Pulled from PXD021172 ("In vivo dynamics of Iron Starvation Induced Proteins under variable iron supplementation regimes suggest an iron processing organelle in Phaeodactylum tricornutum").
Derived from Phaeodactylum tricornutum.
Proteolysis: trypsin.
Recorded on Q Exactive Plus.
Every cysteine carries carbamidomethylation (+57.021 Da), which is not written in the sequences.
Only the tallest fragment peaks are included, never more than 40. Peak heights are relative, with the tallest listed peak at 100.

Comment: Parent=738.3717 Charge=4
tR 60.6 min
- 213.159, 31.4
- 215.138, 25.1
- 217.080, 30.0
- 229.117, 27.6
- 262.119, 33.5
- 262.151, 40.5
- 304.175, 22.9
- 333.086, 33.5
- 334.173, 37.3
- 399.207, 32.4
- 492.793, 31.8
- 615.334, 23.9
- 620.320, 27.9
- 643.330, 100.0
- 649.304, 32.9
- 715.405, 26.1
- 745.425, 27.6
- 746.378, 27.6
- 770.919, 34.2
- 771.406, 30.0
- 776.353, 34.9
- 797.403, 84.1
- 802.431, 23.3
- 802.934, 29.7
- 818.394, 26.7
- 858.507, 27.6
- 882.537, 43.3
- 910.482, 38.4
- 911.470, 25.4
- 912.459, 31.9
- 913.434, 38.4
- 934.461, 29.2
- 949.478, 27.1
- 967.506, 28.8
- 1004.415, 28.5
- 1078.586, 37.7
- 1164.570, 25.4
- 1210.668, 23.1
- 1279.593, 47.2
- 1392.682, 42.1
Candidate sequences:
1) FRPQNPGLSEGYLVIDTEDAKWTWK | 0.90
Monoisotopic mass: 2949.4661 Da; Mass error: -2.8 ppm; Intensity explained: 45%; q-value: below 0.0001
Labelled peaks: 620.320 y4; 1164.570 y9; 1279.593 y10; 1392.682 y11; 746.378 y12++; 304.175 b2; 643.330 b5; 797.403 b7; 399.207 b7++; 910.482 b8; 802.431 y6-NH3; 615.334 a5; 213.159 internal-LV; 217.080 internal-SE; 229.117 internal-ID; 334.173 internal-GYL